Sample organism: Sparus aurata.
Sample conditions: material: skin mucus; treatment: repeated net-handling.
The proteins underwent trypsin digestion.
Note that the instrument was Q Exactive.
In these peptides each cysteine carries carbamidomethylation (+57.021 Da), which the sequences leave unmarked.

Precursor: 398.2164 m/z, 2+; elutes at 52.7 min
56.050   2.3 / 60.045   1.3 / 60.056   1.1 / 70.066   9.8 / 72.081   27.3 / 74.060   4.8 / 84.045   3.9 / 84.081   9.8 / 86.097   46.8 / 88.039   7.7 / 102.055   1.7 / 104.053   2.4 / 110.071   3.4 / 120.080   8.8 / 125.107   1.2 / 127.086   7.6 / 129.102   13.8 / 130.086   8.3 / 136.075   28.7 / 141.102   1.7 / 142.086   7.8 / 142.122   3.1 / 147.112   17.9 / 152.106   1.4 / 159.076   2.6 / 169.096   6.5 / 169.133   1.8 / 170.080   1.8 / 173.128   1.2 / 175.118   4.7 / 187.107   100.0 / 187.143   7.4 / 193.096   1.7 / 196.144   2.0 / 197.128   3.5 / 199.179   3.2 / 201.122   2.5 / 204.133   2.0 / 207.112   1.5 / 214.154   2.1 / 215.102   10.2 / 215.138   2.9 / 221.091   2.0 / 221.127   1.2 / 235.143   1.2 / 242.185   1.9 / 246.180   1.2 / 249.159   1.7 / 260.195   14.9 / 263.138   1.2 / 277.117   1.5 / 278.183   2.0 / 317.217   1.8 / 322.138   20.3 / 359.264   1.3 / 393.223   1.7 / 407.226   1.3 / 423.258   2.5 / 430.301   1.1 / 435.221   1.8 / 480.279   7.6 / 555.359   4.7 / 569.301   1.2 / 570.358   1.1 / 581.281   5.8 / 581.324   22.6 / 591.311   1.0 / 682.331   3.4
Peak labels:
y1: 147.112
y2: 260.195
y3: 423.258
y4: 480.279
y5: 581.324
b2: 215.102
y1-H2O: 129.102
y1-NH3: 130.086
y2-H2O: 242.185
a1: 88.039
a2: 187.107
internal-TG: 159.076
internal-VT-CO: 173.128
internal-GY-CO: 193.096
internal-VT: 201.122
internal-GY: 221.091
internal-TGY: 322.138
internal-TGYL: 435.221
immonium V: 72.081
immonium T: 74.060
immonium K-NH3: 84.081
immonium L/I: 86.097
immonium Y: 136.075
Proposed sequence: DVTGYLK, probability 0.98
Molecular formula: C36H58N8O12; Bonds covered: 5 of 6; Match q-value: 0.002; Source protein: 26S proteasome non-ATPase regulatory subunit 13 (PSMD13, A0A671WTY6); Residues: 3-9; Measured neutral mass: 794.418 Da; Order not fixed by the main ion series: D1-V2